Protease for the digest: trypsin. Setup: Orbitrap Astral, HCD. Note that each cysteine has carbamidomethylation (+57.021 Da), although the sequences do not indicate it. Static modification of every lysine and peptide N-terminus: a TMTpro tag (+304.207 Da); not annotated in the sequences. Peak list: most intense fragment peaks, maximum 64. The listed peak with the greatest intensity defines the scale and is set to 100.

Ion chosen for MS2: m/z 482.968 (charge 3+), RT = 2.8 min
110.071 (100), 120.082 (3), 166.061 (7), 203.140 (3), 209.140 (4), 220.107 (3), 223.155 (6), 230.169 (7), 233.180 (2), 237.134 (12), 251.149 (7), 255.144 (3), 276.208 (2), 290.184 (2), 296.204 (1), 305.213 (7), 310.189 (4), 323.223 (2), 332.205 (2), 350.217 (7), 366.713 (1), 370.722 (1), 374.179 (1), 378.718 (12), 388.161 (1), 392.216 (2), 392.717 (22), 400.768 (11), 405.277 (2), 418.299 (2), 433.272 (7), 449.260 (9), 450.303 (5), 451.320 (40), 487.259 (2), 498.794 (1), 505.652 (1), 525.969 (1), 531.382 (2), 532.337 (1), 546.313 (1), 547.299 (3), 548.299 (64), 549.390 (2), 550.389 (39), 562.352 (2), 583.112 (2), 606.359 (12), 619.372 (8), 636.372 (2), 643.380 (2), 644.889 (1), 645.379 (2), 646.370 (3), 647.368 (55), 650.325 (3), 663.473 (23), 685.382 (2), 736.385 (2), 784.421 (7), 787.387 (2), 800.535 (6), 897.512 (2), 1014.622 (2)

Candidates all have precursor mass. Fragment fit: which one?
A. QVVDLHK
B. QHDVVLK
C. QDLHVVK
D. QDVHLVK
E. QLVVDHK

Option D: QDVHLVK. Tally of matched b and y ions: 5 for A, 7 for B, 9 for C, 15 for D and 4 for E.

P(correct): 99%
Assigned peaks:
mz,ion
110.071,immonium H
209.140,VH-CO internal
223.155,HL-CO internal
237.134,VH internal
251.149,HL internal
305.213,tag ion
350.217,VHL internal
392.717,b4 2+
400.768,y4 2+
405.277,a1
433.272,b1
449.260,b5 2+
450.303,y5 2+
451.320,y1
498.794,b6 2+
548.299,b2
550.389,y2
619.372,a3
647.368,b3
663.473,y3
784.421,b4
800.535,y4
897.512,b5
1014.622,y6